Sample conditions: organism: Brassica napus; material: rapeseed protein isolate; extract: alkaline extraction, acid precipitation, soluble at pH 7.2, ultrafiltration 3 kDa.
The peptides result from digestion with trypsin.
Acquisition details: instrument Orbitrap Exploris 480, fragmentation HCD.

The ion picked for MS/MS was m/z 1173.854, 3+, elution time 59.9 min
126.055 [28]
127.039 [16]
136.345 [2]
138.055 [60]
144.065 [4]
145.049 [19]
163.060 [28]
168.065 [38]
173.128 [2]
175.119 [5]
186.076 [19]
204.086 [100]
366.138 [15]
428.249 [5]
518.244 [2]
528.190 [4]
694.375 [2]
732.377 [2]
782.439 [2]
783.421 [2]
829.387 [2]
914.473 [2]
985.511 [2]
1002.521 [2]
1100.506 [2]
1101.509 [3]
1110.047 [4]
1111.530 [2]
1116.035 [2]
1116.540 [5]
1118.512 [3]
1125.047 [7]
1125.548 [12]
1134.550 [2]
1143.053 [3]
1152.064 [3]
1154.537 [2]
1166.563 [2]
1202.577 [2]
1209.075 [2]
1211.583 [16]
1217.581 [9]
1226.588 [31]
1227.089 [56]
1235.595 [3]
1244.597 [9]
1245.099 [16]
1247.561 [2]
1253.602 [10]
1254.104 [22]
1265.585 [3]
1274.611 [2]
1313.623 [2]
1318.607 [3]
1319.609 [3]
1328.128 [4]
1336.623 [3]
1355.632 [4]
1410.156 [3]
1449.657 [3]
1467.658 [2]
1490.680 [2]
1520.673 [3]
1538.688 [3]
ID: not identified
Precursor neutral mass: 3518.540 Da